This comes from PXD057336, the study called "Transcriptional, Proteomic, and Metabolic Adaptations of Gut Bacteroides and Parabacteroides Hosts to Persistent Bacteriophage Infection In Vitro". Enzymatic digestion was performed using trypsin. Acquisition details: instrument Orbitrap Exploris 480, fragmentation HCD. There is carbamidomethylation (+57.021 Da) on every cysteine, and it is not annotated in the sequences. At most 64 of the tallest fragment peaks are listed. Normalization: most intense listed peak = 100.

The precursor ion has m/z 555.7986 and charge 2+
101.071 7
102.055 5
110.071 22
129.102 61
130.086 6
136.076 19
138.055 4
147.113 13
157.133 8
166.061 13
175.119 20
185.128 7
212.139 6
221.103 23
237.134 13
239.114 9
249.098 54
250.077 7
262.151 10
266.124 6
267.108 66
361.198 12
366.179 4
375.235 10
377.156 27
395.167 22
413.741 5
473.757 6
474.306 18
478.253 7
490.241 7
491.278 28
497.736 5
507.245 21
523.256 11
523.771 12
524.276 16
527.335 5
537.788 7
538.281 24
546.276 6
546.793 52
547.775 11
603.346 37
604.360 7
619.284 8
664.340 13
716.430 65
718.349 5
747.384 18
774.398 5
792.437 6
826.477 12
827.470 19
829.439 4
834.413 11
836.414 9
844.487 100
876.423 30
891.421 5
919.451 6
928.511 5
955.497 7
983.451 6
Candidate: EHQLEVISR
Posterior probability: 99%
Calculated mass: 1109.5829 Da | Mass error: -0.2 ppm | Matched intensity: 56% | Cleavages seen: 8 of 8 | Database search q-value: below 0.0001 | Precursor neutral mass: 1109.583 Da
Peak annotations:
  101.07 immonium Q
  102.06 a(1)
  110.07 immonium H
  175.12 y(1)
  239.11 a(2)
  249.10 b(2)-H2O
  262.15 y(2)
  266.12 internal HQ
  267.11 b(2)
  375.24 y(3)
  377.16 b(3)-H2O
  395.17 b(3)
  413.74 y(7)-H2O++
  474.31 y(4)
  490.24 b(4)-H2O
  491.28 y(8)++
  546.79 p-H2O++
  603.35 y(5)
  619.28 b(5)-H2O
  716.43 y(6)
  718.35 b(6)-H2O
  826.48 y(7)-H2O
  844.49 y(7)
  919.45 b(8)-NH3